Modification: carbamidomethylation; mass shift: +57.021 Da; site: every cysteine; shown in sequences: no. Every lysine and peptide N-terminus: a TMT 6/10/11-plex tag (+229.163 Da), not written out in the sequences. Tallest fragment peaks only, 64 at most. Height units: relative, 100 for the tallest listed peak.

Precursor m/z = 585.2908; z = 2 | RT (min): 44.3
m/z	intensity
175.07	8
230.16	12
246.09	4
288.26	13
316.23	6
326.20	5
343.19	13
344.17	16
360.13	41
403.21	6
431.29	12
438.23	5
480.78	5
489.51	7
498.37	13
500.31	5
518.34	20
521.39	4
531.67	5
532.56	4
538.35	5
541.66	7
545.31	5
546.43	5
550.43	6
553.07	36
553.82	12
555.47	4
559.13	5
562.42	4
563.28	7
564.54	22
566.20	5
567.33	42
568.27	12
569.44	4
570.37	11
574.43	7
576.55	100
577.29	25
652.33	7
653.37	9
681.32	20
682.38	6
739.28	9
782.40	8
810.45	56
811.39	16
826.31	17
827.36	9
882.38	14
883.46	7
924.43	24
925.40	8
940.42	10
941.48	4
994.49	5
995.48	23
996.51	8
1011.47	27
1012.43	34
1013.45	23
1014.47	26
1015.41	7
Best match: NSSYENAR
Certainty: 0.99
Modified residues: only the fixed ones; Molecular formula: C45[13C]4H77N14[15N]O18; Precursor mass error: -0.4 ppm; Intensity explained: 50%; Bond coverage: 7 of 7; From protein: Zinc finger and BTB domain-containing protein 38 (ZBTB38, Q8NAP3); Position in protein: 583-590; Taxon: Homo sapiens; Measured neutral mass: 1168.567 Da
Peak identities: precursor-H2O²⁺ = 576.55; b5 = 810.45; y3 = 360.13; b6 = 924.43; b7 = 995.48; b3 = 518.34; b4 = 681.32; y7 = 826.31; b1 = 344.17; b5 M+1 = 811.39; y3-NH3 = 343.19; b2 = 431.29; y6 = 739.28; a4 = 653.37; y7 M+1 = 827.36; y1 = 175.07; b7 M+1 = 996.51; a5 = 782.40; b6 M+1 = 925.40; y5 = 652.33; a1 = 316.23; b4 M+1 = 682.38; a2 = 403.21; b3-H2O = 500.31; y2 = 246.09

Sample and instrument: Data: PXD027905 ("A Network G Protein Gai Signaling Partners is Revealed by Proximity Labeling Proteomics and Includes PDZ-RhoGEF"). Species sampled: Homo sapiens. The protease used was trypsin. Mass spectrometer: Orbitrap Fusion. Fragmentation method: CID. MS2 resolution: low (0.5 m/z tolerance).